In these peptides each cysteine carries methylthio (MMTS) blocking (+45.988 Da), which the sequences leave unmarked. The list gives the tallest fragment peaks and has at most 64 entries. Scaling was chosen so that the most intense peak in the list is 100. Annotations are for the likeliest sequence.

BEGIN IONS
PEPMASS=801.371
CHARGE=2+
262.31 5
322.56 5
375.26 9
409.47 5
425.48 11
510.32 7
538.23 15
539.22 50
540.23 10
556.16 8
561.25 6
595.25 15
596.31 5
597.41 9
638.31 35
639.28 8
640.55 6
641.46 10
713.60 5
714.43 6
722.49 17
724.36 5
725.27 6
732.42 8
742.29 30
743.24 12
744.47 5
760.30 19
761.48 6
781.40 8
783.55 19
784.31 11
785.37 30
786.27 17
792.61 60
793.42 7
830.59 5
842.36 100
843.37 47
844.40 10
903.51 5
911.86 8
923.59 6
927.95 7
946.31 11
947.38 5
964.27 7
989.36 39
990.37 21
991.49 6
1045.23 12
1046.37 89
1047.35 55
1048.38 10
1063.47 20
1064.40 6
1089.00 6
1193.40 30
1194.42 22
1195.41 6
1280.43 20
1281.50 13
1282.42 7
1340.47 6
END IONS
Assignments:
* 262.31 = y2 +SR
* 539.22 = y4 +NY
* 638.31 = y5 +V
* 785.37 = y6 +F
* 842.36 = y7 +G
* 989.36 = y8 +F
* 1046.37 = y9 +G
* 1193.40 = y10 +F
* 597.41 = y10(2+)
* 1280.43 = y11 +S
* 722.49 = y12(2+) +Y
* 556.16 = b5
* 760.30 = b7 +GF
* 964.27 = b9 +GF
* 1063.47 = b10 +V
* 1340.47 = b12 +NY
* 538.23 = b5-H2O
* 595.25 = b6-H2O
* 742.29 = b7-H2O
* 946.31 = b9-H2O
* 792.61 = precursor-H2O(2+)
* 540.23 = y4 M+1
* 596.31 = b6-H2O M+1
* 639.28 = y5 M+1
* 743.24 = b7-H2O M+1
* 761.48 = b7 M+1
* 786.27 = y6 M+1
* 843.37 = y7 M+1
* 990.37 = y8 M+1
* 1047.35 = y9 M+1
* 1064.40 = b10 M+1
* 1194.42 = y10 M+1
* 1281.50 = y11 M+1
Interpretation: TGYSFGFGFVNYSR - 99%
Modifications: none
Chemical formula: C76H100N18O21
Monoisotopic mass: 1600.7310 Da
Explained intensity: 78%
Backbone bonds with an ion: 10 of 13
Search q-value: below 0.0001
From protein: Sex-lethal (BEMITA_LOCUS10365, A0A451FV24)
Residues: 50-63
Taxon: Bemisia tabaci
Measured neutral mass: 1600.727 Da
Order not fixed by the main ion series: T1-G2, N11-Y12, S13-R14

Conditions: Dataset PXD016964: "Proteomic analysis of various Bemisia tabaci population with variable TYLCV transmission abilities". Species sampled: Bemisia tabaci. Conditions of this sample: material: whole adult insects; medium: cotton seedlings. Proteins were proteolysed with trypsin. Instrument of acquisition: LTQ Orbitrap Velos. Expect fragment mass errors of up to 0.5 m/z.